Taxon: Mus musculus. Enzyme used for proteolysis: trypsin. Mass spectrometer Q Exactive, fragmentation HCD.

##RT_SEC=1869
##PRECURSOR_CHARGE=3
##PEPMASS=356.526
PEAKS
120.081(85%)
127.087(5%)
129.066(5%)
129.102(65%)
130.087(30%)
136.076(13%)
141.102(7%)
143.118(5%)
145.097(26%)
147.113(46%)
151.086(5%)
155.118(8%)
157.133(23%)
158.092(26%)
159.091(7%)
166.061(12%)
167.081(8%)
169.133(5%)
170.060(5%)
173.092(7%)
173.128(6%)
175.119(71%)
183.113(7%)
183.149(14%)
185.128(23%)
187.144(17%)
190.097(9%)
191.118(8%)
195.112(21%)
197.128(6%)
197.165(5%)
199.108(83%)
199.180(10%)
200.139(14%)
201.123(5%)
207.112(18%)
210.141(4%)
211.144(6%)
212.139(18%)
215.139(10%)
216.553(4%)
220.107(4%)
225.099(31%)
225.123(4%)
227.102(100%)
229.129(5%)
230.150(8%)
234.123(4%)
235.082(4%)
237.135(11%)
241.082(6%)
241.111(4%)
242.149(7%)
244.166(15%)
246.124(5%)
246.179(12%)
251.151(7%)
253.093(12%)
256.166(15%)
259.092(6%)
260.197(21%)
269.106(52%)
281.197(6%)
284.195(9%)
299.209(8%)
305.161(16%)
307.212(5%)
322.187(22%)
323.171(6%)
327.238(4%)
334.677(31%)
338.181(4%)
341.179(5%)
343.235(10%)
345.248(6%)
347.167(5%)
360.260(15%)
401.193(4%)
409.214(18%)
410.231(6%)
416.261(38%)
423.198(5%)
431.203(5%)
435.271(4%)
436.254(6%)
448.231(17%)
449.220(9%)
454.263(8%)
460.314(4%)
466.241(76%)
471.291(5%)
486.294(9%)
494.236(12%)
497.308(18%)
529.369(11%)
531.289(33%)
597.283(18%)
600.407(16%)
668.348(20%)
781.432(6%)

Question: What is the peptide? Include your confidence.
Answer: KTIQMGSFR (99%)

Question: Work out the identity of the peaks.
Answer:
immonium F	120.081
y1-NH3	158.092
y1	175.119
b2-H2O	212.139
b2	230.150
y2-NH3	305.161
y2	322.187
b3	343.235
y3	409.214
y4-H2O	448.231
b4-NH3	454.263
y4	466.241
b4	471.291
y5	597.283
Probably mixed in: TALIHDGLAR/3 at m/z 356.20, with b2 173.092, y4 416.261, y5 531.289, y6 668.348, y7 781.432